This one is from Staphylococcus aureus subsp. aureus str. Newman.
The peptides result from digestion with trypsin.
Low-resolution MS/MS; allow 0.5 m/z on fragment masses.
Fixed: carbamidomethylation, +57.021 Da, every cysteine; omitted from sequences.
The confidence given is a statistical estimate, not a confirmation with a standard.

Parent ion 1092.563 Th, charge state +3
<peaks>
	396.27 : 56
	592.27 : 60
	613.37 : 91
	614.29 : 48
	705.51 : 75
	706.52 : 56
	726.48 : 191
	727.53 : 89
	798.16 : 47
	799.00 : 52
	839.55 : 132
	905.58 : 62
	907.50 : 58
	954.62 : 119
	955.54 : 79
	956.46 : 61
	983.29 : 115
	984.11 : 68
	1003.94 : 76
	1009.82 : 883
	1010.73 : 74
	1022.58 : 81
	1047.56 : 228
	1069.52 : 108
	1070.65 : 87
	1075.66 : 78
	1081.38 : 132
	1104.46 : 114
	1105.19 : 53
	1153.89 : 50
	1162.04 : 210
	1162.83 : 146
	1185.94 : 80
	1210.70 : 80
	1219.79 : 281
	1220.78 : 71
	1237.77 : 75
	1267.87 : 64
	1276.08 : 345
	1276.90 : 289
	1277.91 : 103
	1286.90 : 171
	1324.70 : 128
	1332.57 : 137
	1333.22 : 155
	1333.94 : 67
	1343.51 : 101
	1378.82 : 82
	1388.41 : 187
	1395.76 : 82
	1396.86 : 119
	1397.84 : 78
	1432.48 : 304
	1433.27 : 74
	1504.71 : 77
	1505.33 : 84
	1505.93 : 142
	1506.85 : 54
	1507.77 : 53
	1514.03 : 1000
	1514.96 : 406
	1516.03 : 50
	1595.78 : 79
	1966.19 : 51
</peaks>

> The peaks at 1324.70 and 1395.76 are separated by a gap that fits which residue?
The peaks are 71.06 apart, matching alanine (A) with residue mass 71.04.

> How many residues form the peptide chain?
Residue count: 31.

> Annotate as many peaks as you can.
396.27 [b3-H2O] | 613.37 [b5] | 614.29 [b5 13C] | 705.51 [y7] | 726.48 [b6] | 727.53 [b6 13C] | 798.16 [y16^2] | 839.55 [b7] | 907.50 [y9] | 954.62 [b8 or y19^2] | 983.29 [y20^2] | 1022.58 [y10] | 1069.52 [b9] | 1070.65 [b9 13C] | 1104.46 [y22^2] | 1162.04 [y23^2] | 1237.77 [y12] | 1276.08 [y25^2] | 1324.70 [y13] | 1332.57 [y26^2] | 1333.94 [b25-H2O^2] | 1395.76 [y14] | 1505.93 [b29-H2O^2]

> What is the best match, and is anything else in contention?
HIYAQIIDDNKGVTLAQASSKDSDIATTATK
Confidence: 99%
Other contenders: none in contention

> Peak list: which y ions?
y7, y9, y10, y12, y13, y14, y16, y20, y22, y23, y25 and y26.

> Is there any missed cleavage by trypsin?
2 (after K11 and K21).

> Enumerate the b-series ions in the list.
b5, b6, b7 and b9.

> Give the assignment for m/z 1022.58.
The identity of the m/z 1022.58 peak is y10: the last 10 residues (DSDIATTATK), charge 1+.